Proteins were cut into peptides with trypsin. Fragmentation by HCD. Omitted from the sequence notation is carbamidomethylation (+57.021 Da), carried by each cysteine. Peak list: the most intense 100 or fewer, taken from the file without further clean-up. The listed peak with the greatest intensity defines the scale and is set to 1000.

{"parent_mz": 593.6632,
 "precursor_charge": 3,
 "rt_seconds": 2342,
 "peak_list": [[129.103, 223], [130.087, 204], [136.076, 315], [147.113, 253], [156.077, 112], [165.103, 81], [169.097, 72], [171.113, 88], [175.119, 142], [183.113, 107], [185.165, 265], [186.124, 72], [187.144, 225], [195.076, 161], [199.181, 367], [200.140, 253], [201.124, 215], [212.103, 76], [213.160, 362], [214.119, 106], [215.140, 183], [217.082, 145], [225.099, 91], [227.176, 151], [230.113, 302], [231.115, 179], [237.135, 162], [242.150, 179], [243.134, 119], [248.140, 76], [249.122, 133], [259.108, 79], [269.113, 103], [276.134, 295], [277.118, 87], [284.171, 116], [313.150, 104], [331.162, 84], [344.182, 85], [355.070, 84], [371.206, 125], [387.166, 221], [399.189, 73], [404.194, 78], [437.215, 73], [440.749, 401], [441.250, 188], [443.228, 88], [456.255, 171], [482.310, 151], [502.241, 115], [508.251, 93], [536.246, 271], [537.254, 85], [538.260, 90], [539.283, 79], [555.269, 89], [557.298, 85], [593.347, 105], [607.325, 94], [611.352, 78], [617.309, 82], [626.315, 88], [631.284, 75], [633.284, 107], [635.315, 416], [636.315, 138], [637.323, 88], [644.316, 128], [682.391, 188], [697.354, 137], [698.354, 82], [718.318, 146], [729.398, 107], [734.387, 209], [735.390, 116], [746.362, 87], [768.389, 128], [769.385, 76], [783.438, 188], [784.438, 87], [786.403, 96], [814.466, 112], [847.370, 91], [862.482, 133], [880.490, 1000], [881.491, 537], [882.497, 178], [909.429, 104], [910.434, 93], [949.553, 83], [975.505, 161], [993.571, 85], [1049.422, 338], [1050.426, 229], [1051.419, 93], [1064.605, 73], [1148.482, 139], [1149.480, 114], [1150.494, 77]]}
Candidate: TQTLEAAALPTAEHVVK
How sure: confident, 99%
Not ruled out: none
Molecular formula: C78H131N21O26 | Error: +5.8 ppm | Bond coverage: 10 of 16 | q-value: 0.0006 | Measured neutral mass: 1777.968 Da | Order not fixed by the main ion series: T1-Q2, L4-A7, H14-V16
Peak labels: 147.113: y1 +K | 482.310: y4 +HVV | 611.352: y5 +E | 682.391: y6 +A | 783.438: y7 +T | 880.490: y8 +P | 440.749: y8^2 | 993.571: y9 +L | 1064.605: y10 +A | 230.113: b2 +TQ | 331.162: b3 +T | 786.403: b8 | 129.103: y1-H2O | 130.087: y1-NH3 | 862.482: y8-H2O | 212.103: b2-H2O | 313.150: b3-H2O | 626.315: b6-H2O | 697.354: b7-H2O | 768.389: b8-H2O | 214.119: int(AAA) | 344.182: int(TLE) | 399.189: int(PTAE) | 437.215: int(AEHV) | 536.246: int(PTAEH) | 635.315: int(PTAEHV) | 441.250: y8^2 13C | 537.254: int(PTAEH) 13C | 636.315: int(PTAEHV) 13C | 637.323: int(PTAEHV) 13C2 | 698.354: b7-H2O 13C | 784.438: y7 13C | 881.491: y8 13C | 882.497: y8 13C2